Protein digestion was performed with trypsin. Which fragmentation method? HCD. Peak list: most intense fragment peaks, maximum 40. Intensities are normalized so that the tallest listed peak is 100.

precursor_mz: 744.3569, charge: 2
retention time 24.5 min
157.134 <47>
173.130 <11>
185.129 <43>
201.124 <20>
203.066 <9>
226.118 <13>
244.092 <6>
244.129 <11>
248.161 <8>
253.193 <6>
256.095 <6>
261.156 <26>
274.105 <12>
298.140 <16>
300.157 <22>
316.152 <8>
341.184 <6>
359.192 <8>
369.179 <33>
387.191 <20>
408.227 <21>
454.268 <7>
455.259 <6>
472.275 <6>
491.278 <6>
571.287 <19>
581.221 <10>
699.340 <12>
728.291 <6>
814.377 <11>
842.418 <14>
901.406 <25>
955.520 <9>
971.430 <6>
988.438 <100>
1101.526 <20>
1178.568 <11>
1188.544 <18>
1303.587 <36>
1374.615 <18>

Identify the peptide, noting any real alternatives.
IADSISSDQYFNK 0.99

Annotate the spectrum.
{"261.16": "y2", "408.23": "y3", "571.29": "y4", "699.34": "y5", "814.38": "y6", "901.41": "y7", "988.44": "y8", "1101.53": "y9", "1188.54": "y10", "1303.59": "y11", "1374.62": "y12", "185.13": "b2", "300.16": "b3", "387.19": "b4", "244.13": "y2-NH3", "369.18": "b4-H2O", "157.13": "a2", "359.19": "a4", "173.13": "int(SI-CO)", "201.12": "int(SI)", "203.07": "int(DS)", "244.09": "int(DQ)", "256.10": "int(ADS-H2O)", "274.11": "int(ADS)", "298.14": "int(DSI-H2O)", "316.15": "int(DSI)"}

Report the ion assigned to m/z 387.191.
The identity of the m/z 387.191 peak is b4: the first 4 residues (IADS), charge 1+.

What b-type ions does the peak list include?
b2, b3 and b4.

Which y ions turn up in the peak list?
y2, y3, y4, y5, y6, y7, y8, y9, y10, y11 and y12.